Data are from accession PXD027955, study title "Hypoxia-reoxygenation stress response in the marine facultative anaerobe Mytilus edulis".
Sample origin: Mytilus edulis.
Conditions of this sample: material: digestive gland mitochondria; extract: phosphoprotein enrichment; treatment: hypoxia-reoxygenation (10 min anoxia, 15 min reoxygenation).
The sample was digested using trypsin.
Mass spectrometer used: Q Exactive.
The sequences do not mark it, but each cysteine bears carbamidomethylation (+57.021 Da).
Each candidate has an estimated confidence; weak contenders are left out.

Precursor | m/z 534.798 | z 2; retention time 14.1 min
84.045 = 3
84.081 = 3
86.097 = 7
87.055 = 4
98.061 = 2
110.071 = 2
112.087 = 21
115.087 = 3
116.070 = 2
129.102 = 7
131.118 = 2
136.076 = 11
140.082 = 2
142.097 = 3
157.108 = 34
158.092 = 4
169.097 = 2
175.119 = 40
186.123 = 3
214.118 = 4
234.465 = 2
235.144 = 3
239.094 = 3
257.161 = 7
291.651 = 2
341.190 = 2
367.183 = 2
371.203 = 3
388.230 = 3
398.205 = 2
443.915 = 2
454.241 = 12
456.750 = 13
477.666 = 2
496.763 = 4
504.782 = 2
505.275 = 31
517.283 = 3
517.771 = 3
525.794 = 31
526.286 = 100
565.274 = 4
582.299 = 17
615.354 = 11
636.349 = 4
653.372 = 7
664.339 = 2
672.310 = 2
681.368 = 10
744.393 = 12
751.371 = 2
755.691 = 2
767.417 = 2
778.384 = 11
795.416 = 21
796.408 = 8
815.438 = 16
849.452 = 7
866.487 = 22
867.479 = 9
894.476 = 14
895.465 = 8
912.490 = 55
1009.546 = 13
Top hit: RPAEQVNVR
Certainty: confident, 99%
Modifications: none
Molecular formula: C44H77N17O14
Theoretical neutral mass: 1067.5836 Da
Matched intensity: 77%
From protein: LIM and SH3 domain protein Lasp,LIM zinc-binding domain-containing Nebulette,LIM and SH3 domain protein 1 (MEDL_34503, A0A8S3SQT2)
Taxon: Mytilus edulis
Neutral mass: 1067.581 Da
Order not fixed by the main ion series: none
Assignments:
y1 175.119
y3 388.230
y5 615.354
y6 744.393
y7 815.438
y8 912.490
y8^2+ 456.750
b4 454.241
b5 582.299
b5^2+ 291.651
b6 681.368
b6^2+ 341.190
b7 795.416
b7^2+ 398.205
b8 894.476
y1-18 157.108
y1-17 158.092
y2-17 257.161
y3-17 371.203
y8-17 895.465
b5-17 565.274
b6-17 664.339
b7-17 778.384
a6 653.372
a7 767.417
a8 866.487
parent-18^2+ 525.794
parent-17^2+ 526.286
int(PA) 169.097
int(VN-28) 186.123
int(VN) 214.118
imm E-18 84.045
imm N 87.055
imm R-17 112.087